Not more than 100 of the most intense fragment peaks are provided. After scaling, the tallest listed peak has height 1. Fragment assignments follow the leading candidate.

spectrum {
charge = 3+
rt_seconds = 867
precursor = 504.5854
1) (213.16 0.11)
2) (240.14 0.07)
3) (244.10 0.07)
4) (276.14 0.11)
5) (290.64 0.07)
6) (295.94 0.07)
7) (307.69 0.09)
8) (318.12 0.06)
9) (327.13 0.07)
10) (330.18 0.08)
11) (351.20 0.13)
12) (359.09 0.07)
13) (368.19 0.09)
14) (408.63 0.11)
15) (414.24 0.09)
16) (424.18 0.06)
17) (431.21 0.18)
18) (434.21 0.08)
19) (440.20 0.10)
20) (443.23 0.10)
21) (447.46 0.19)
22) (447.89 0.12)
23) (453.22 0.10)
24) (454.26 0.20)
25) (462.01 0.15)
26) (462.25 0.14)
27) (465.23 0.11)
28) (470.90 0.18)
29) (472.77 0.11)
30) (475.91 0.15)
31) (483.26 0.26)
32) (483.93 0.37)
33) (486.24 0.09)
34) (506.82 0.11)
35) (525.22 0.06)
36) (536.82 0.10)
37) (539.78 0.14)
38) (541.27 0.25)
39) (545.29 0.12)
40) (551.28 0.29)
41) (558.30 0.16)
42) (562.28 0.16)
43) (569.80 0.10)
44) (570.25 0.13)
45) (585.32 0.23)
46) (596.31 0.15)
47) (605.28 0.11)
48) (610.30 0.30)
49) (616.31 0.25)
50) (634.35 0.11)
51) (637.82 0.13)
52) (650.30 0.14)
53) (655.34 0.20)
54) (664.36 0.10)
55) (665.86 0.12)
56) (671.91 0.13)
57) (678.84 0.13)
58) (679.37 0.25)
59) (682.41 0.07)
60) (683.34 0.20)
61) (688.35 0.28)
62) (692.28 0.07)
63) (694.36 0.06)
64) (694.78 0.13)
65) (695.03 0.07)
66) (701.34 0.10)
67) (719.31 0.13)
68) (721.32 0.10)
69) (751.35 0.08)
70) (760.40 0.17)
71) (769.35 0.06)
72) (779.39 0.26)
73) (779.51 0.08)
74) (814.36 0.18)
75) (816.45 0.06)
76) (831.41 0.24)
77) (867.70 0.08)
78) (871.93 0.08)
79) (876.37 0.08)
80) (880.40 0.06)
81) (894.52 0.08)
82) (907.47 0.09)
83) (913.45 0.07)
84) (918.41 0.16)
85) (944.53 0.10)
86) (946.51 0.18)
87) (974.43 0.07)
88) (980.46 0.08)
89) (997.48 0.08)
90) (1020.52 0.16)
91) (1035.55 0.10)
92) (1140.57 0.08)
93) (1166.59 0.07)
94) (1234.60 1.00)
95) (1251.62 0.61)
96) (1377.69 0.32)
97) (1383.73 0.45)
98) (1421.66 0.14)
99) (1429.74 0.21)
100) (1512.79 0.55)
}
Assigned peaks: y4 (551.28); y4(2+) (276.14); y5 +I (664.36); y6 +D (779.39); y7(2+) +K (454.26); y9(2+) +DT (562.28); y10 +Q (1251.62); y10-17 (1234.60); b10-17(2+) (610.30)
Proposed peptide: M(+15.99)LQDTKDIM(+15.99)KEK [99%]
Mods: oxidation on M1 and oxidation on M9
Chemical formula: C62H110N16O23S2
Precursor mass error: -1.8 ppm
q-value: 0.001
Source protein: Actin-binding protein WASF2 (WASF2, Q9Y6W5)
Location: 164-175
Species: Homo sapiens
Neutral mass: 1510.734 Da
Order not fixed by the main ion series: M1-L2, D4-T5, M9-K12

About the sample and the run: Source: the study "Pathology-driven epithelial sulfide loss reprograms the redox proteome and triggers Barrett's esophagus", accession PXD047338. The analysed material came from Homo sapiens. Proteolytic enzyme: trypsin. For these measurements the instrument was timsTOF Pro 2.